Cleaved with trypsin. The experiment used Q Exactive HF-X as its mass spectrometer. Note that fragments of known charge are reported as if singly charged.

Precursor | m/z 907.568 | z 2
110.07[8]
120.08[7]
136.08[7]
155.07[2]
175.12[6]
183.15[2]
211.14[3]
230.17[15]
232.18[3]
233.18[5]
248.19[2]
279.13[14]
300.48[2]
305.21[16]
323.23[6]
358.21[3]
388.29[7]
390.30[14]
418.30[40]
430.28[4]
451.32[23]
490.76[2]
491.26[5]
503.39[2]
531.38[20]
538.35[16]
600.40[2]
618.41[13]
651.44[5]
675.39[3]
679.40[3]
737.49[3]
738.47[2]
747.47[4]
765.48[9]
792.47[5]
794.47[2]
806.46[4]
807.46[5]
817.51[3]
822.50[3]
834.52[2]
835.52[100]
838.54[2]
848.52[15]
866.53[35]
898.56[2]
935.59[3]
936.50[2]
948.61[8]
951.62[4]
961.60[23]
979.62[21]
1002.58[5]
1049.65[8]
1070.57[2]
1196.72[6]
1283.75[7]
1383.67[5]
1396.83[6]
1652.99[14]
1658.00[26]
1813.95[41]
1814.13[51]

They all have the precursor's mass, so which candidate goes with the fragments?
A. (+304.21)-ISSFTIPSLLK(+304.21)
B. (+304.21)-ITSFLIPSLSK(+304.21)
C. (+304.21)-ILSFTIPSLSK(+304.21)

Pick C, (+304.21)-ILSFTIPSLSK(+304.21). b and y ions matched: 4 for A, 10 for B and 16 for C.

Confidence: near certain
What each peak is:
451.32 → y1
538.35 → y2
651.44 → y3
738.47 → y4
835.52 → y5
948.61 → y6
1049.65 → y7
1196.72 → y8
1283.75 → y9
1396.83 → y10
418.30 → b1
531.38 → b2
618.41 → b3
765.48 → b4
866.53 → b5
979.62 → b6
817.51 → y5-H2O
600.40 → b3-H2O
747.47 → b4-H2O
848.52 → b5-H2O
961.60 → b6-H2O
390.30 → a1
503.39 → a2
737.49 → a4
838.54 → a5
951.62 → a6
898.56 → prec-H2O(2+)
1814.13 → prec
183.15 → int(IP-CO)
211.14 → int(IP)
120.08 → imm(F)
305.21 → tag ion